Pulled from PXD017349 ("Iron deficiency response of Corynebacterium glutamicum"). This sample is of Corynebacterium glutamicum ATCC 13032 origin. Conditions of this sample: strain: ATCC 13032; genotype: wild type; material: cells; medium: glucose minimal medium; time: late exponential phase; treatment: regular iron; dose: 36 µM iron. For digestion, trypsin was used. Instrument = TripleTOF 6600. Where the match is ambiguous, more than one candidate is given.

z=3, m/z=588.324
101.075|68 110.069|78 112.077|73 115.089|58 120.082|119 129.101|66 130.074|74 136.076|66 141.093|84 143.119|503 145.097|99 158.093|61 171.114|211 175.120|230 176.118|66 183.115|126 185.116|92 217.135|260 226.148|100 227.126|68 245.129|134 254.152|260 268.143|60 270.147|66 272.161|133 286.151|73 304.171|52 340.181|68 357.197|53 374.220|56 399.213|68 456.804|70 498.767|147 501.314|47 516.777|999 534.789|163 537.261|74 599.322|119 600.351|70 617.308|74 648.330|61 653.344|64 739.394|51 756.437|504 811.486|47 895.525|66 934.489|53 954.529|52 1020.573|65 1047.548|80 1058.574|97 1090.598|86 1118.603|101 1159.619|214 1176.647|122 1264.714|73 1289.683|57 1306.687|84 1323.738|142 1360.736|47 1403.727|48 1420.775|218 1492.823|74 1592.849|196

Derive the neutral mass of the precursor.
1761.950 Da. Working: subtract the proton mass 1.00728 from the m/z, then multiply by 3.

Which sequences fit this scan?
AVTAPFTYRPTALAQR (prob. 99%)

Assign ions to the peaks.
immonium F = 120.082; immonium Y = 136.076; a2 = 143.119; y1-NH3 = 158.093; b2 = 171.114; y1 = 175.120; int. PF-CO = 217.135; int. PF = 245.129; b3-H2O = 254.152; int. TAP = 270.147; b3 = 272.161; y2-NH3 = 286.151; y3 = 374.220; y11-H2O²⁺ = 653.344; y7 = 756.437; y8-NH3 = 895.525; y9-NH3 = 1058.574; y10-NH3 = 1159.619; y10 = 1176.647; y11-NH3 = 1306.687; y11 = 1323.738; y12-NH3 = 1403.727; y12 = 1420.775; y14 = 1592.849